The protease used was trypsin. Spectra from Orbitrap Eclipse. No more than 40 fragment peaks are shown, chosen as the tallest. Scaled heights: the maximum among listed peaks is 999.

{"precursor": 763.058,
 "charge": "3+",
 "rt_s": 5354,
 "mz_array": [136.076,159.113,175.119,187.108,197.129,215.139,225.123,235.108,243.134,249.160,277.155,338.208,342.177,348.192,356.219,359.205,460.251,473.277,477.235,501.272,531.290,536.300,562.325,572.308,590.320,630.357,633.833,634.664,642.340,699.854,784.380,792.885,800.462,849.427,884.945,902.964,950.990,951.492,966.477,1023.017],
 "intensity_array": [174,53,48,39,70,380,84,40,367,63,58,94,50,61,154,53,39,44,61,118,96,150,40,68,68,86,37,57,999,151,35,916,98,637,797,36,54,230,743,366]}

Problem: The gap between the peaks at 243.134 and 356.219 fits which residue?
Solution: The gap amounts to 113.085; the matching residue is leucine or isoleucine (L/I) at residue mass 113.084.

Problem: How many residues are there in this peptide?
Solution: Number of residues: 21.

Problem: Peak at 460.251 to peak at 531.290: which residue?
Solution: The residue mass of alanine (A) is 71.037, which matches the gap of 71.039.

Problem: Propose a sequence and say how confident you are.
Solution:
#1 ELLYAIGEDPDRDGLVATPSR	99%

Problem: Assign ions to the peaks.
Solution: 175.119 y1 | 359.205 y3 | 460.251 y4 | 531.290 y5 | 630.357 y6 | 800.462 y8 | 536.300 y10 2+ | 642.340 y12 2+ | 699.854 y13 2+ | 792.885 y15 2+ | 849.427 y16 2+ | 884.945 y17 2+ | 966.477 y18 2+ | 1023.017 y19 2+ | 243.134 b2 | 356.219 b3 | 590.320 b5 | 342.177 y3-NH3 | 225.123 b2-H2O | 338.208 b3-H2O | 501.272 b4-H2O | 572.308 b5-H2O | 215.139 a2 | 562.325 a5 | 235.108 int(YA) | 249.160 int(LY-CO) | 277.155 int(LY) | 348.192 int(LYA) | 136.076 Y immonium

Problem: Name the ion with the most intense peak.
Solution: m/z 642.340 corresponds to y12 2+, i.e. the last 12 residues (PDRDGLVATPSR), charge 2+.